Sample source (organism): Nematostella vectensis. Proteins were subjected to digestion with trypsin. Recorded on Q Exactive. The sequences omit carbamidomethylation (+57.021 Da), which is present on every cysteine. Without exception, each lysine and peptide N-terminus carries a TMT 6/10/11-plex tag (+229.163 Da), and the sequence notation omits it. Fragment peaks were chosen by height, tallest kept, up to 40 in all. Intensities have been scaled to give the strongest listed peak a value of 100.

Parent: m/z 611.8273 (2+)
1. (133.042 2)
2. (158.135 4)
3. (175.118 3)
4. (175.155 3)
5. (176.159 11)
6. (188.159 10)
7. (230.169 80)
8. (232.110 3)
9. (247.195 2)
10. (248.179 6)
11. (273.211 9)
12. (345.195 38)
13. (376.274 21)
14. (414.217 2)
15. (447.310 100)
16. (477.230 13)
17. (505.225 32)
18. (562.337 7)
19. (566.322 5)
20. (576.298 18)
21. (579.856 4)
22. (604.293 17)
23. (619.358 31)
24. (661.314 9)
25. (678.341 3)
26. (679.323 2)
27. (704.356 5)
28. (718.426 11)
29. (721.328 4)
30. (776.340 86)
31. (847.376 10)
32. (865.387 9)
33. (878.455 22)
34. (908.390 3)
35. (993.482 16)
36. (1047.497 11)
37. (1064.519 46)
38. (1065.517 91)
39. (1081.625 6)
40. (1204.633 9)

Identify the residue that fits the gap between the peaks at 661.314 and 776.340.
The two peaks differ by 115.026; this matches aspartate (D), residue mass 115.027.

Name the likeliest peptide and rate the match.
DCVGDAK
Assignment confidence: 99%

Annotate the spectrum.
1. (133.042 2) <immonium C(cam)>
2. (158.135 4) <none>
3. (175.118 3) <none>
4. (175.155 3) <none>
5. (176.159 11) <none>
6. (188.159 10) <none>
7. (230.169 80) <whole tag>
8. (232.110 3) <none>
9. (247.195 2) <none>
10. (248.179 6) <none>
11. (273.211 9) <none>
12. (345.195 38) <b(1)>
13. (376.274 21) <y(1)>
14. (414.217 2) <none>
15. (447.310 100) <y(2)>
16. (477.230 13) <a(2)>
17. (505.225 32) <b(2)>
18. (562.337 7) <y(3)>
19. (566.322 5) <none>
20. (576.298 18) <a(3)>
21. (579.856 4) <none>
22. (604.293 17) <b(3)>
23. (619.358 31) <y(4)>
24. (661.314 9) <b(4)>
25. (678.341 3) <none>
26. (679.323 2) <none>
27. (704.356 5) <none>
28. (718.426 11) <y(5)>
29. (721.328 4) <none>
30. (776.340 86) <b(5)>
31. (847.376 10) <b(6)>
32. (865.387 9) <none>
33. (878.455 22) <y(6)>
34. (908.390 3) <none>
35. (993.482 16) <none>
36. (1047.497 11) <none>
37. (1064.519 46) <none>
38. (1065.517 91) <none>
39. (1081.625 6) <none>
40. (1204.633 9) <none>

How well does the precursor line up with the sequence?
m/z (calc) = 611.8287; error = -2.3 ppm.

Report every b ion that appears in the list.
b1, b2, b3, b4, b5 and b6.

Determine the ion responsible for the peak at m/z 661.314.
m/z 661.314: b(4), the first 4 residues (DCVG), charge 1+.